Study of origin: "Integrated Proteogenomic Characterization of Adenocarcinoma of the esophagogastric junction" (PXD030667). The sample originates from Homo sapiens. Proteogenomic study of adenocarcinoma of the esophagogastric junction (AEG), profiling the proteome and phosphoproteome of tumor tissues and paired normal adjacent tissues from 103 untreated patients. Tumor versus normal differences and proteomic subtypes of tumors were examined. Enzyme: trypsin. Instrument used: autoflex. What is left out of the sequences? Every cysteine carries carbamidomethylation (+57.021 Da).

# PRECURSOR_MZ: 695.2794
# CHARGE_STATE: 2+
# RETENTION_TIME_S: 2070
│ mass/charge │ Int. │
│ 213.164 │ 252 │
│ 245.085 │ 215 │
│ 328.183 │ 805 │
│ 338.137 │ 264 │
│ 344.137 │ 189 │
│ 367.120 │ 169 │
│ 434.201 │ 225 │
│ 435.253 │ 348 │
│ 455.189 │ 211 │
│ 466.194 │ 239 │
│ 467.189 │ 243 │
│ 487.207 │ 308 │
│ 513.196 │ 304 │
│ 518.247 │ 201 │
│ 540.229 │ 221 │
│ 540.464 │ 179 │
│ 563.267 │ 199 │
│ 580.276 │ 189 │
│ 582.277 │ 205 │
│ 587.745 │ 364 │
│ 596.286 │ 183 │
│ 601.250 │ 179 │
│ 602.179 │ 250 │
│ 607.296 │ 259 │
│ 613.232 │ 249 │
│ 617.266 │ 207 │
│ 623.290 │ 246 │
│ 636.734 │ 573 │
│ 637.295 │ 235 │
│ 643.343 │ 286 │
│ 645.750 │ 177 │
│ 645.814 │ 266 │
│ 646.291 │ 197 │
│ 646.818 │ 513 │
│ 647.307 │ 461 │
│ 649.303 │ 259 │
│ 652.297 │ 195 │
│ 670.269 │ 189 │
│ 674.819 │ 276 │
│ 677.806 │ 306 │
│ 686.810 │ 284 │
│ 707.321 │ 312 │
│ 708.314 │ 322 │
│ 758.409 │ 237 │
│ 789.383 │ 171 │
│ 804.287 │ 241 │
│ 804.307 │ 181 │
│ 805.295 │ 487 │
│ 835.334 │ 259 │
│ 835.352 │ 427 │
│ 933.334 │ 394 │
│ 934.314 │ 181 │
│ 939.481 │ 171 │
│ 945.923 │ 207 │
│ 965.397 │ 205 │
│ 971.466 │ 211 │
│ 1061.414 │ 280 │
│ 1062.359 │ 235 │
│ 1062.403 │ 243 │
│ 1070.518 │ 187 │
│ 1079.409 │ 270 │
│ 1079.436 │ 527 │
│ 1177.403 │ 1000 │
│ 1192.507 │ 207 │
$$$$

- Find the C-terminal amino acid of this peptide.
  Phenylalanine, F.

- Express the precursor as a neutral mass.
  With 1.00728 as the proton mass, (m/z − 1.00728) × 2 = 1388.544 Da.

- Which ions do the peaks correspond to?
  b2 = 213.16, b3 = 328.18, y3-NH3 = 434.20, y4 = 580.28, y10-H2O²⁺ = 636.73, y10²⁺ = 645.75, parent-H3PO4²⁺ = 646.29, y5-H3PO4 = 649.30, y6 = 804.29, y7-H3PO4 = 835.35, y7 = 933.33, y8 = 1062.36, y9-H3PO4 = 1079.44, y9 = 1177.40, y10-H3PO4 = 1192.51

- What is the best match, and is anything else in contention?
  1) VLDEEGS(ph)EREF: 99%

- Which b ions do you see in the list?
  b2 and b3.

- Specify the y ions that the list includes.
  y4, y6, y7, y8, y9 and y10.

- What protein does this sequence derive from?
  17S U2 SnRNP complex component HTATSF1 (HTATSF1, O43719), residues 610 to 620.